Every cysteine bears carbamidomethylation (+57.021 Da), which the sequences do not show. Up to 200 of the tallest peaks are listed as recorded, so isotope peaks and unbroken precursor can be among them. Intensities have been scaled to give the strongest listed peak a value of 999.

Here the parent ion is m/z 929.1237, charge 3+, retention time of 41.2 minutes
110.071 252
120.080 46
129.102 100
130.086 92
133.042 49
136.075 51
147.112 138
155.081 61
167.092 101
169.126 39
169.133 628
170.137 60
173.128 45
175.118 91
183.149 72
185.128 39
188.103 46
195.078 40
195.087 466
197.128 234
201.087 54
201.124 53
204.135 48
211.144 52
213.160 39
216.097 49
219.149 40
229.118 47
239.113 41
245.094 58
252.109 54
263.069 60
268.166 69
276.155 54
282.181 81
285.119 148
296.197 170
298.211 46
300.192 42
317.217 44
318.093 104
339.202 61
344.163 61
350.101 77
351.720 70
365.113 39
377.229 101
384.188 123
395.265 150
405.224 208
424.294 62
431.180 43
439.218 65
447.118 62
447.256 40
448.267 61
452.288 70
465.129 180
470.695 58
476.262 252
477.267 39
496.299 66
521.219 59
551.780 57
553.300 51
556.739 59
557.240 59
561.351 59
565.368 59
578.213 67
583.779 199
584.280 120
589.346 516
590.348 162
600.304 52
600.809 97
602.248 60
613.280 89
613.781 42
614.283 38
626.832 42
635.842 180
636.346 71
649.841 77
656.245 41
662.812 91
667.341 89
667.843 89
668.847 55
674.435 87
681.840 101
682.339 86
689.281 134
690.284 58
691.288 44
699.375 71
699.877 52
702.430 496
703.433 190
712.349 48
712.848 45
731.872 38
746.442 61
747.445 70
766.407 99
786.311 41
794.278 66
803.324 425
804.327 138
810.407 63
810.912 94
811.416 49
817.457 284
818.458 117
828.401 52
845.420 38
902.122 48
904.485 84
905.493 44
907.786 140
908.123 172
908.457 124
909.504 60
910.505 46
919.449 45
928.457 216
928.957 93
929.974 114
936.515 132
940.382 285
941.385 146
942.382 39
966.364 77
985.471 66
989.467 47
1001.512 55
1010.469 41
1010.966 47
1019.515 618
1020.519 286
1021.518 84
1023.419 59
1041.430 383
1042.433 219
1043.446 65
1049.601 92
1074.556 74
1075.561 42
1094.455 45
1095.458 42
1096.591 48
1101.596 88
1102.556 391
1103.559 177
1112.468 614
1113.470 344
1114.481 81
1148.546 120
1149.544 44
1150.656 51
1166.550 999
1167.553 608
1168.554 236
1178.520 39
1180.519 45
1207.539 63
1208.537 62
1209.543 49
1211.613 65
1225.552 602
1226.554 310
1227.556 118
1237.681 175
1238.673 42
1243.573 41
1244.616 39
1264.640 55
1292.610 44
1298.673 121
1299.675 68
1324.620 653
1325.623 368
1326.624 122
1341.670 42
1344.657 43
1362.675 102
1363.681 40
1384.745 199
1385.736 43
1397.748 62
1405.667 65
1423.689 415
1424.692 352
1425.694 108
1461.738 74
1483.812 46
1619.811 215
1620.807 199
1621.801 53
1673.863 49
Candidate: HGPIALIDSDM[Oxidation]PVVVIATHNSM[Dioxidation]YEK
Est. probability: 0.90
Other candidates: none close
Mass error: +1.1 ppm
Explained intensity: 79%
Measured neutral mass: 2784.349 Da
Order not fixed by the main ion series: H1-G2, P3-I4, P12-V13
Peak assignments:
110.071	imm H
129.102	y1-H2O
130.086	y1-NH3
136.075	imm Y
147.112	y1
155.081	internal GP
167.092	a2
169.133	internal PV-CO
170.137	internal PV-CO isotope
183.149	internal PI-CO
185.128	internal IA
195.087	b2
197.128	internal PV
201.124	internal ID-CO
211.144	internal PI
213.160	internal VI
229.118	internal ID
239.113	internal TH
245.094	internal M[Oxidation]P
252.109	internal HN
263.069	internal DM[Oxidation]
268.166	internal GPI
276.155	y2
282.181	internal PIA
296.197	internal PVV
298.211	internal IAL
318.093	internal DSD
339.202	internal GPIA
344.163	internal M[Oxidation]PV
350.101	internal SDM[Oxidation]
351.720	b7 2+
365.113	internal NSM[Dioxidation]
377.229	a4
395.265	internal PIAL
405.224	b4
431.180	internal IDSD
439.218	y3
448.267	a5
465.129	internal DSDM[Oxidation]
470.695	y7 2+
476.262	b5
477.267	b5 isotope
521.219	y8 2+
556.739	y9 2+
557.240	y9 2+ isotope
561.351	a6
583.779	b11 2+
584.280	b11 2+ isotope
589.346	b6
590.348	b6 isotope
602.248	y4
613.280	y10 2+
613.781	y10 2+ isotope
614.283	y10 2+ 2nd isotope
662.812	y11 2+
674.435	a7
681.840	b13 2+
682.339	b13 2+ isotope
689.281	y5
690.284	y5 isotope
691.288	y5 2nd isotope
702.430	b7
703.433	b7 isotope
712.349	y12 2+
712.848	y12 2+ isotope
803.324	y6
804.327	y6 isotope
810.407	y14 2+
810.912	y14 2+ isotope
811.416	y14 2+ 2nd isotope
817.457	b8
818.458	b8 isotope
904.485	b9
905.493	b9 isotope
907.786	parent-CH4SO 3+
908.123	parent-CH4SO 3+ isotope
908.457	parent-CH4SO 3+ 2nd isotope
940.382	y7
941.385	y7 isotope
942.382	y7 2nd isotope
1001.512	b10-H2O
1019.515	b10
1020.519	b10 isotope
1021.518	b10 2nd isotope
1023.419	y8-H2O
1041.430	y8
1042.433	y8 isotope
1043.446	y8 2nd isotope
1094.455	y9-H2O
1095.458	y9-H2O isotope
1102.556	b11-CH4SO
1103.559	b11-CH4SO isotope
1112.468	y9
1113.470	y9 isotope
1114.481	y9 2nd isotope
1148.546	b11-H2O
1149.544	b11-H2O isotope
1166.550	b11
1167.553	b11 isotope
1168.554	b11 2nd isotope
1207.539	y10-H2O
1208.537	y10-H2O isotope
1209.543	y10-H2O 2nd isotope
1225.552	y10
1226.554	y10 isotope
1227.556	y10 2nd isotope
1298.673	b13-CH4SO
1299.675	b13-CH4SO isotope
1324.620	y11
1325.623	y11 isotope
1326.624	y11 2nd isotope
1344.657	b13-H2O
1362.675	b13
1363.681	b13 isotope
1397.748	b14-CH4SO
1405.667	y12-H2O
1423.689	y12
1424.692	y12 isotope
1425.694	y12 2nd isotope
1461.738	b14
1619.811	y14
1620.807	y14 isotope
1621.801	y14 2nd isotope

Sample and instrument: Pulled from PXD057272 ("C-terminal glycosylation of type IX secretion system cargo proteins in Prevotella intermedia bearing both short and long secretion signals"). The sample under study is from Prevotella intermedia ATCC 25611 = DSM 20706. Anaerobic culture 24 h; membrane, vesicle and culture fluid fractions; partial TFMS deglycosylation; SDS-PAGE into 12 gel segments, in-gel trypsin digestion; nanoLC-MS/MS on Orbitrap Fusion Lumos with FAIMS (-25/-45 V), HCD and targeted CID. Recorded for this sample: strain: ATCC 25611; medium: brain-heart infusion and tryptic soy broth with hemin, vitamin K and cysteine; time: 24 h growth. Proteins were subjected to digestion with trypsin. For these measurements the instrument was Orbitrap Fusion Lumos.